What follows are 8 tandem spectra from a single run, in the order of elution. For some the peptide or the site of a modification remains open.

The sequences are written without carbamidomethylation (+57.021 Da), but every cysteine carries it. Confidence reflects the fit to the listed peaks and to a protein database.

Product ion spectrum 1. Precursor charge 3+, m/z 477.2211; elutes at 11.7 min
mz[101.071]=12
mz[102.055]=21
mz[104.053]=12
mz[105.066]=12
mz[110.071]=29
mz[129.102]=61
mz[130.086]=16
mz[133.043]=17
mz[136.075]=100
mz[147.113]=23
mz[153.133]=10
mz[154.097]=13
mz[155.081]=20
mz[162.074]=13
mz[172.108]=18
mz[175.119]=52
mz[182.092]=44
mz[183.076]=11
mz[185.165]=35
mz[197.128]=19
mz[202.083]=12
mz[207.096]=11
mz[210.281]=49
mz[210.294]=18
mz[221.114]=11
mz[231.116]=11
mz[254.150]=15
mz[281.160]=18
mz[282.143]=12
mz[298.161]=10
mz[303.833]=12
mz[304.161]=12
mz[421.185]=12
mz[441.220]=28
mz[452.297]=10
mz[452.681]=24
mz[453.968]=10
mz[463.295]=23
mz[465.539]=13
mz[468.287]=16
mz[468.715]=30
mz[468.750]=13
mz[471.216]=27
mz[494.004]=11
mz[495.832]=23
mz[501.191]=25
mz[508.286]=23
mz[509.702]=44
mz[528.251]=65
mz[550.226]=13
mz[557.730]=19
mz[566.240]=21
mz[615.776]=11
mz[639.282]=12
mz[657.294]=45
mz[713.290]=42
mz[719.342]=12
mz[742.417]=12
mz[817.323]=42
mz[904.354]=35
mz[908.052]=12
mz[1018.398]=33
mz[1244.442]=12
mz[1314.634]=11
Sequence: QAVINSCESHER [near certain, 99%]
Modifications: only the fixed ones; Theoretical neutral mass: 1428.6416 Da; Order taken from the database: Q1-A2
Ion assignments: 528.251 [y4], 175.119 [y1], 657.294 [y5], 509.702 [y8 2+], 182.092 [b2-H2O], 817.323 [y6], 904.354 [y7], 1018.398 [y8], 110.071 [imm H], 441.220 [y3], 471.216 [precursor-H2O 3+], 501.191 [y8-NH3 2+], 452.681 [y7 2+], 508.286 [b5-H2O], 102.055 [imm E], 566.240 [y9 2+], 557.730 [y9-NH3 2+], 172.108 [a2], 281.160 [b3-H2O], 133.043 [imm C(cam)], 101.071 [a1], 304.161 [y2], 202.083 [internal-NS], 639.282 [y5-H2O], 282.143 [b3-NH3], 183.076 [b2-NH3], 615.776 [y10 2+], 221.114 [y3 2+]

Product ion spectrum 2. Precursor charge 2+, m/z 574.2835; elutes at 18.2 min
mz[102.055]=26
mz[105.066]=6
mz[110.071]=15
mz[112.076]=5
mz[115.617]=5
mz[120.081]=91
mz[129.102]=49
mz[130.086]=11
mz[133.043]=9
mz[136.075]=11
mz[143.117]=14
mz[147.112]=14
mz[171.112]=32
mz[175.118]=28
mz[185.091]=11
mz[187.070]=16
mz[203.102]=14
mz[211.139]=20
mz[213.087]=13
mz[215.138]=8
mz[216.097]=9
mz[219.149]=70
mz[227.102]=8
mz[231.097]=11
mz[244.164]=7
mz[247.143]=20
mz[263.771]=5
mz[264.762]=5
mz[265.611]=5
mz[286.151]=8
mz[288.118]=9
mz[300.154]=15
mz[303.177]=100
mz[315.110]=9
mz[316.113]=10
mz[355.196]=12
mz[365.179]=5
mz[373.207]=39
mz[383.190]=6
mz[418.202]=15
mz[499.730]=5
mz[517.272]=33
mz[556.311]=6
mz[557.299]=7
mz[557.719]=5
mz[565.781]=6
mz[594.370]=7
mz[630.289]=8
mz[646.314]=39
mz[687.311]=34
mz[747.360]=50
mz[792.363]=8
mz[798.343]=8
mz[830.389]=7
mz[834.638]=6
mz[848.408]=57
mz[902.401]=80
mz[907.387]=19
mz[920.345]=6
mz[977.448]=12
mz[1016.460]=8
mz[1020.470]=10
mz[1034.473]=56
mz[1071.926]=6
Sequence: LGETTEVDQR [near certain, 99%]
Modifications: none; Theoretical neutral mass: 1146.5517 Da; Order taken from the database: none
Ion assignments: 303.177 [y2], 848.408 [y7], 1034.473 [y9], 747.360 [y6], 646.314 [y5], 517.272 [y4], 171.112 [b2], 175.118 [y1], 102.055 [imm E], 418.202 [y3], 300.154 [b3], 143.117 [a2], 977.448 [y8], 288.118 [internal-GET], 286.151 [y2-NH3], 1016.460 [y9-H2O], 830.389 [y7-H2O], 383.190 [b4-H2O], 365.179 [y6-H2O 2+]

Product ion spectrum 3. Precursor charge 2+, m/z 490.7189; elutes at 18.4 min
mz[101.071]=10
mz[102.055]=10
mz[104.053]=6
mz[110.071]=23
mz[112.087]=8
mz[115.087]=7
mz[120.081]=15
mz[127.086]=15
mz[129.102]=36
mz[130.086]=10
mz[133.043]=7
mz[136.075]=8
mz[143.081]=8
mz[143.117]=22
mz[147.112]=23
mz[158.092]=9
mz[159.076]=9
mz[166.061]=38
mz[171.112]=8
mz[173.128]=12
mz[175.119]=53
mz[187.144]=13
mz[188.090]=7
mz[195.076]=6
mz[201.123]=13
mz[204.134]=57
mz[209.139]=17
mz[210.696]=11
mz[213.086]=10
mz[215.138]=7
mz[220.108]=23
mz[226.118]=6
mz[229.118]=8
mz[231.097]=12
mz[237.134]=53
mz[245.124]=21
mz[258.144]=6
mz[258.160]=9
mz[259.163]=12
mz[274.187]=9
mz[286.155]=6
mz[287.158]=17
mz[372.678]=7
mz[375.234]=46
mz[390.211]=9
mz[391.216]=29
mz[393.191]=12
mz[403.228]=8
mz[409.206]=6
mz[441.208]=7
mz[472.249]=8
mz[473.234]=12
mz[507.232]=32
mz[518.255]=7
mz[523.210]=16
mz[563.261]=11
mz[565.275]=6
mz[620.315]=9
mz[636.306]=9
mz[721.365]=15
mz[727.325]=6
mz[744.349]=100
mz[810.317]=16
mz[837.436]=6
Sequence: GLSCEVCR [likely, 65%]
Ion assignments: 175.119 [y1], 143.117 [a2], 810.317 [y6], 563.261 [y4], 102.055 [imm E], 158.092 [y1-NH3], 171.112 [b2], 112.087 [imm R-NH3], 133.043 [imm C(cam)], 258.144 [b3]

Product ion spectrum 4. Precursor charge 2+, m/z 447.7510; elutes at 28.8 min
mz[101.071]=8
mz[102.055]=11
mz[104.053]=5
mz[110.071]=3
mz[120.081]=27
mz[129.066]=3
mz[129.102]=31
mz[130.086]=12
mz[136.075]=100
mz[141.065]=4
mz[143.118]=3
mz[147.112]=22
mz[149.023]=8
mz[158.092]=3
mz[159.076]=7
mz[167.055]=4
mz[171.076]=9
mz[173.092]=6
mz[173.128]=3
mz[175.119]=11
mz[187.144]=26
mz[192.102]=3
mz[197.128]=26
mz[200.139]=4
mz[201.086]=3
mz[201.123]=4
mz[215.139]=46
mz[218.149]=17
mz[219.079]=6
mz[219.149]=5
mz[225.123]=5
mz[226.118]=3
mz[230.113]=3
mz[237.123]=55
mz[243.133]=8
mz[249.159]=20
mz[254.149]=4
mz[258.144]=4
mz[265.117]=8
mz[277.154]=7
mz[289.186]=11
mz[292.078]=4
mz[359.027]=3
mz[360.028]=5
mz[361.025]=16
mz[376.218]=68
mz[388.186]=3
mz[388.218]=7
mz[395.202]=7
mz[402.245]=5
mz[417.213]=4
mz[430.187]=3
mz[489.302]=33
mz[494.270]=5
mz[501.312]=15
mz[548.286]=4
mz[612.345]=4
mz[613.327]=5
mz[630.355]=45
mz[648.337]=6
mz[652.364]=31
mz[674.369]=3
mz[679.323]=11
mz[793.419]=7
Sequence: ELYISAAK [near certain, 99%]
Modifications: none; Theoretical neutral mass: 893.4858 Da; Order taken from the database: E1-L2
Ion assignments: 136.075 [imm Y], 376.218 [y4], 215.139 [a2], 489.302 [y5], 652.364 [y6], 129.102 [y1-H2O], 147.112 [y1], 249.159 [internal-LY-CO], 218.149 [y2], 130.086 [y1-NH3], 289.186 [y3], 102.055 [a1], 243.133 [b2], 277.154 [internal-LY], 159.076 [internal-SA], 225.123 [b2-H2O], 200.139 [y2-H2O], 201.123 [y2-NH3], 141.065 [internal-SA-H2O], 388.186 [b3-H2O], 230.113 [internal-SAA]

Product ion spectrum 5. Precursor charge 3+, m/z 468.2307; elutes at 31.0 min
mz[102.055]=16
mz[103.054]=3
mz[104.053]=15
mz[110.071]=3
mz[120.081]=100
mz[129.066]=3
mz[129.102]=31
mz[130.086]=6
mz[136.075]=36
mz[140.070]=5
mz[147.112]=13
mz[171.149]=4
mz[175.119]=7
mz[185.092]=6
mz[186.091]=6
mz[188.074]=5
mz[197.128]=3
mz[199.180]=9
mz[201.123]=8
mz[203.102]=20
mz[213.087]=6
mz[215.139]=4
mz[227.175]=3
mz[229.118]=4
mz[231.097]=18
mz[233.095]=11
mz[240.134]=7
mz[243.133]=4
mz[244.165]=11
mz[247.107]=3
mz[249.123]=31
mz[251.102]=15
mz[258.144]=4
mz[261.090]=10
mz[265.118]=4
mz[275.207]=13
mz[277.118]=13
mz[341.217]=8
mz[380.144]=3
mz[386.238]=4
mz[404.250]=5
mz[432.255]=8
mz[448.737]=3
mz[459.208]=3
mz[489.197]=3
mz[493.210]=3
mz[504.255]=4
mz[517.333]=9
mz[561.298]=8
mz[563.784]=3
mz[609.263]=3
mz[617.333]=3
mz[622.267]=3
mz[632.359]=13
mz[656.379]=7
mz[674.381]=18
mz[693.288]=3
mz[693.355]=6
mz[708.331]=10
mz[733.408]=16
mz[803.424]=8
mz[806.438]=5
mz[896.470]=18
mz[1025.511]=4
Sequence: FETEYTDLEKK [near certain, 99%]
Modifications: none; Theoretical neutral mass: 1401.6664 Da; Order taken from the database: F1-E2
Ion assignments: 120.081 [imm F], 136.075 [imm Y], 249.123 [a2], 129.102 [y1-H2O], 203.102 [internal-ET-CO], 896.470 [y7], 231.097 [internal-ET], 102.055 [imm E], 733.408 [y6], 277.118 [b2], 275.207 [y2], 147.112 [y1], 632.359 [y5], 517.333 [y4], 201.123 [internal-DL-CO], 240.134 [internal-EK-H2O], 213.087 [internal-ET-H2O], 130.086 [y1-NH3], 404.250 [y3], 265.118 [internal-YT], 386.238 [y3-H2O], 229.118 [internal-DL], 258.144 [internal-EK], 1025.511 [y8], 215.139 [internal-LE-CO], 243.133 [internal-LE], 504.255 [y8-H2O 2+], 489.197 [b4-H2O], 448.737 [y7 2+], 459.208 [internal-TDLE], 247.107 [internal-YT-H2O], 563.784 [y9 2+], 380.144 [internal-YTD]

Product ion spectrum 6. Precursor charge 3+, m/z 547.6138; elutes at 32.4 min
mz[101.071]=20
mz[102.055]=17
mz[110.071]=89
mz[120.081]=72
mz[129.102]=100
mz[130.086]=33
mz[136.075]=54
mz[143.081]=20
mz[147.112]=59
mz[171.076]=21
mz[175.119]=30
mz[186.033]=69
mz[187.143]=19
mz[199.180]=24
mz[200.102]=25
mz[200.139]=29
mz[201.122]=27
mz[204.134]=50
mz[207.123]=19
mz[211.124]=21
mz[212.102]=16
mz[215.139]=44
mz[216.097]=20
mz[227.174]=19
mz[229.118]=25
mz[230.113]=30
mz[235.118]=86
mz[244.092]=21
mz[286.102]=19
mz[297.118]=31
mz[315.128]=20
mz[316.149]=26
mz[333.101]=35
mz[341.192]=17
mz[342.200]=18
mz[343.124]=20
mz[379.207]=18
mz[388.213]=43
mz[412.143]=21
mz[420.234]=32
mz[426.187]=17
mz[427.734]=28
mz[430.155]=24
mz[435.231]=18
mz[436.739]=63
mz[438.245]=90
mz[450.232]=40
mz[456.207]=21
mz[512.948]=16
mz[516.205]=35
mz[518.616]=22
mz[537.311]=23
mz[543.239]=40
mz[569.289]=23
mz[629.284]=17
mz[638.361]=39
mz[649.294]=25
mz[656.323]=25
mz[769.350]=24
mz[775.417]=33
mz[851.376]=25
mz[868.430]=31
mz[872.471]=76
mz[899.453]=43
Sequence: NSDQAILPNNEVAQK [very likely, 90%]
Modifications: none; Theoretical neutral mass: 1639.8166 Da; Order taken from the database: N1-A5, P8-Q14
Ion assignments: 129.102 [y1-H2O], 147.112 [y1], 899.453 [y8], 450.232 [y8 2+], 516.205 [b5], 130.086 [y1-NH3], 101.071 [imm Q], 102.055 [imm E], 629.284 [b6]

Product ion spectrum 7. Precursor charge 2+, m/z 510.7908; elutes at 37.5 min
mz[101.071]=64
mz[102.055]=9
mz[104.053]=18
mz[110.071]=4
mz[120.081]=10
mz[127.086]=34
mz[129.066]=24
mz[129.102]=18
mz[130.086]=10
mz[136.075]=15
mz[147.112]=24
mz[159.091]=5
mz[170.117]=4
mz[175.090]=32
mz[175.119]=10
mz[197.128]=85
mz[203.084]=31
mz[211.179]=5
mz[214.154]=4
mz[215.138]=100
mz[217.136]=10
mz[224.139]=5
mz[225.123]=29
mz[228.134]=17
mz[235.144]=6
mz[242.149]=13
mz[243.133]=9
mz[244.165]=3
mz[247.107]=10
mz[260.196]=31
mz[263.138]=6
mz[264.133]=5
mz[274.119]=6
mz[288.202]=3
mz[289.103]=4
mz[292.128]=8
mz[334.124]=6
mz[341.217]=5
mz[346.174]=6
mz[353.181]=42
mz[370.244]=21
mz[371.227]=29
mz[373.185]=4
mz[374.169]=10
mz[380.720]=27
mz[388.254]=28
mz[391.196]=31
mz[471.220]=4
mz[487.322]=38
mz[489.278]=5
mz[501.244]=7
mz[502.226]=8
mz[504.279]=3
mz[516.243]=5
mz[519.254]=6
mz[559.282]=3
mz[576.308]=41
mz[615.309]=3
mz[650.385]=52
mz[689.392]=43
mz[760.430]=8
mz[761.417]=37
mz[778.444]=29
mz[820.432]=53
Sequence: EIQYVQLK [near certain, 99%]
Modifications: none; Theoretical neutral mass: 1019.5651 Da; Order taken from the database: E1-I2
Ion assignments: 215.138 [a2], 101.071 [imm Q], 650.385 [y5], 353.181 [b3-H2O], 487.322 [y4], 761.417 [y6-NH3], 391.196 [internal-QYV], 260.196 [y2], 371.227 [y3-NH3], 225.123 [b2-H2O], 778.444 [y6], 388.254 [y3], 147.112 [y1], 370.244 [y3-H2O], 129.102 [y1-H2O], 228.134 [internal-VQ], 136.075 [imm Y], 242.149 [internal-IQ], 130.086 [y1-NH3], 102.055 [a1], 243.133 [b2], 292.128 [internal-QY], 235.144 [internal-YV-CO], 519.254 [internal-QYVQ], 263.138 [internal-YV], 341.217 [internal-VQL], 264.133 [internal-QY-CO], 516.243 [b4-H2O], 214.154 [internal-IQ-CO], 504.279 [internal-IQYV], 244.165 [y4 2+], 615.309 [b5-H2O]
Another precursor seems to contribute: AMMLSNSLR, 2+, precursor 511.76. Ions: 175.119 [y1], 203.084 [b2], 288.202 [y2], 334.124 [b3], 489.278 [y4], 576.308 [y5], 689.392 [y6], 820.432 [y7]

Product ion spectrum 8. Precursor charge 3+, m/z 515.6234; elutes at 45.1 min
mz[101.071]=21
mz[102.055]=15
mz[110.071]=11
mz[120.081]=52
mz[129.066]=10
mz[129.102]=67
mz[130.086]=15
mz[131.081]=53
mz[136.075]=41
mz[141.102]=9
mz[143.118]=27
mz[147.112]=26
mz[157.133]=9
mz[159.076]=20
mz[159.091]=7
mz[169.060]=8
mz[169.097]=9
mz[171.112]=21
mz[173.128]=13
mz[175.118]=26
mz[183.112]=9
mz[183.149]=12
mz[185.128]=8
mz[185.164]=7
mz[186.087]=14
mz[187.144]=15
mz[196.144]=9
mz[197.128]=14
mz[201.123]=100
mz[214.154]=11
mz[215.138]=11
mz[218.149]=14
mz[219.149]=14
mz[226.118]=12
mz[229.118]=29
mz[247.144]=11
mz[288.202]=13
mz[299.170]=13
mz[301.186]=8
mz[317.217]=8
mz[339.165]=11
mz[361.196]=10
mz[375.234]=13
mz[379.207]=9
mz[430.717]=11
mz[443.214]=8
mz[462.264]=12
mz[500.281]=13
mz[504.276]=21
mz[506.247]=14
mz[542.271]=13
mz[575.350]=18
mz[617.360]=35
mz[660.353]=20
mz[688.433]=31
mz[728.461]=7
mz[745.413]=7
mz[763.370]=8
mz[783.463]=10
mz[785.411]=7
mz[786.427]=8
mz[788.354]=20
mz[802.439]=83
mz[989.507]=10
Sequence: SAGIKVETVDDLVAK [near certain, 99%]
Modifications: none; Theoretical neutral mass: 1543.8457 Da; Order taken from the database: S1-A2, G3-V6, E7-T8, D10-L12
Ion assignments: 201.123 [y2-NH3], 129.102 [y1-H2O], 131.081 [a2], 147.112 [y1], 660.353 [y6], 159.076 [b2], 130.086 [y1-NH3], 102.055 [imm E], 218.149 [y2], 989.507 [y9], 317.217 [y3], 443.214 [internal-VDDL], 786.427 [b8]

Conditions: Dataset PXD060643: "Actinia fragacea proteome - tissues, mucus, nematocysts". Derived from Actinia fragacea. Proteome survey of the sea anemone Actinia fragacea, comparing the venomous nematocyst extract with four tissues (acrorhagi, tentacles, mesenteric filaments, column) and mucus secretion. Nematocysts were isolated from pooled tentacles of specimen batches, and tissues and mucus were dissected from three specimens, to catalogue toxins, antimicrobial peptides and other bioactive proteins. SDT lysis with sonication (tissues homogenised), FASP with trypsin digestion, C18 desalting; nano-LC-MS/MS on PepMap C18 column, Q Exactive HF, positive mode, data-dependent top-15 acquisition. Recorded for this sample: material: nematocysts; extract: SDT buffer protein extract, trypsin digest. Protease for the digest: trypsin. The instrument used was Q Exactive HF.